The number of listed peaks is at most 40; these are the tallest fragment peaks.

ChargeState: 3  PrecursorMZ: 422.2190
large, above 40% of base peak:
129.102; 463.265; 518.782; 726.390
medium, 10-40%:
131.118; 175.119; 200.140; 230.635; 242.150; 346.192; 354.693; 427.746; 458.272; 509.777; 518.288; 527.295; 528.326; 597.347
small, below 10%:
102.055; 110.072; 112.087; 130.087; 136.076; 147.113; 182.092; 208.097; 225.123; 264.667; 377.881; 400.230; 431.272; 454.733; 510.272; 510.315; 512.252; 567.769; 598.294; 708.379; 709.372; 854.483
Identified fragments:
ion	m/z
imm E	102.055
imm R-NH3	112.087
y(1)-H2O+	129.102
y(1)-NH3+	130.087
y(1)+	147.113
b(2)-NH3+	225.123
b(2)+	242.150
y(4)++	264.667
y(7)-H3PO4++	427.746
y(3)+	431.272
y(8)-H3PO4++	463.265
y(4)-H2O+	510.315
y(8)++	512.252
y(9)-H3PO4++	527.295
y(4)+	528.326
y(9)-NH3++	567.769
y(5)-H3PO4+	597.347
y(6)-H3PO4+	726.390
y(7)-H3PO4+	854.483
Likeliest peptide: LQAKES(ph)PQRK, high, 99%
Mods: phosphorylation on S6
Mass error: +1.2 ppm
Backbone bonds with an ion: 4 of 9
Source protein: WD repeat-containing protein 43 (WDR43, Q15061)
Position in protein: 72-81
Taxon: Homo sapiens

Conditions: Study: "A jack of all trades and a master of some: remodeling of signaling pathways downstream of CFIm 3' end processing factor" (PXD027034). Sample species: Homo sapiens. Recorded for this sample: material: cultured cells (cell line). Spectrometer: Q Exactive HF.